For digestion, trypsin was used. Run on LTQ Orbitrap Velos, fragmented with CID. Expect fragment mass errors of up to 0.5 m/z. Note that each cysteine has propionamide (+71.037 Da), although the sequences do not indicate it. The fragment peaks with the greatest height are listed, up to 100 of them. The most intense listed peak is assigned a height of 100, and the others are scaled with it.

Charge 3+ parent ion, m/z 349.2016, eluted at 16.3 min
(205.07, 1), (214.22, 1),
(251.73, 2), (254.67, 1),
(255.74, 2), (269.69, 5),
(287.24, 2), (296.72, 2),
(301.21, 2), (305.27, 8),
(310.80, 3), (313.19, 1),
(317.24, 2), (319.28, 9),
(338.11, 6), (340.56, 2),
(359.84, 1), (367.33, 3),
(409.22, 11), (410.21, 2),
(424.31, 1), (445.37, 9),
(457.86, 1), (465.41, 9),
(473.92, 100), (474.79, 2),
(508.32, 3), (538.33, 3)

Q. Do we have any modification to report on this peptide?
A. No.

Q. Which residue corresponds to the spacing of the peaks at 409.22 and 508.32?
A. The match is valine (V): gap 99.10, residue mass 99.07.

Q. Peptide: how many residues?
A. 9 residues long.

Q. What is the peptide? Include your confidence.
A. VGRPQVAYR
Confidence: near certain

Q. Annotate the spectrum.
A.
mz,ion
269.69,b5++
319.28,b6++
338.11,y2
367.33,y6++
409.22,y3
445.37,y7++
465.41,y8-NH3++
473.92,y8++
508.32,y4
538.33,b5

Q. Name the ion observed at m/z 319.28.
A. m/z 319.28 corresponds to b6++, i.e. the first 6 residues (VGRPQV), charge 2+.

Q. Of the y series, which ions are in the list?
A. y2, y3, y4, y6, y7 and y8.